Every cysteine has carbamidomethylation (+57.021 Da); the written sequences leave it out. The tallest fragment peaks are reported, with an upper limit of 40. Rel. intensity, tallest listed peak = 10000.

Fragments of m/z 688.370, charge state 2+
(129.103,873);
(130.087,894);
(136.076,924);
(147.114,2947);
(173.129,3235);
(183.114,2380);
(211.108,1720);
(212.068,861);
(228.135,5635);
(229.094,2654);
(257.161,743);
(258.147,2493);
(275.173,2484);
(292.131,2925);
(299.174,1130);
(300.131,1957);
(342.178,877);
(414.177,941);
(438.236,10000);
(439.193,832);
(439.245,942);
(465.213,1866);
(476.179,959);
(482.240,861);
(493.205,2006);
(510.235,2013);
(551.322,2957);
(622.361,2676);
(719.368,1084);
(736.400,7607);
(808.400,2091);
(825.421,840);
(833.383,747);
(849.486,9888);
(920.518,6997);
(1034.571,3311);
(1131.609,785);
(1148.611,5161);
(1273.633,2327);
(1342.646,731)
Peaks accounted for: y3 = 438.236; y7 = 849.486; y6 = 736.400; y8 = 920.518; b2 = 228.135; y10 = 1148.611; y9 = 1034.571; y4 = 551.322; y1 = 147.114; int(YQ) = 292.131; y5 = 622.361; int(NN) = 229.094; y2-NH3 = 258.147; y2 = 275.173; b8-NH3 = 808.400; b5-NH3 = 510.235; int(NNA) = 300.131; b2-NH3 = 211.108; int(NAL) = 299.174; y6-NH3 = 719.368; int(NNNA) = 414.177; Y immonium = 136.076; y1-NH3 = 130.087; b3 = 342.178; y1-H2O = 129.103; b8 = 825.421; b4-NH3 = 439.193; y2-H2O = 257.161
Interpretation: LNNNALNAIYQK (very strong)
Modifications: none
Cleavages seen: 10 of 11
From protein: Leucine-rich repeat neuronal protein 1 (LRRN1, Q6UXK5)
Position in protein: 344-355
Taxon: Homo sapiens
Neutral mass: 1374.725 Da
Stretches of unproven order: L1-N2

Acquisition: Source organism: Homo sapiens. Fragmentation | HCD.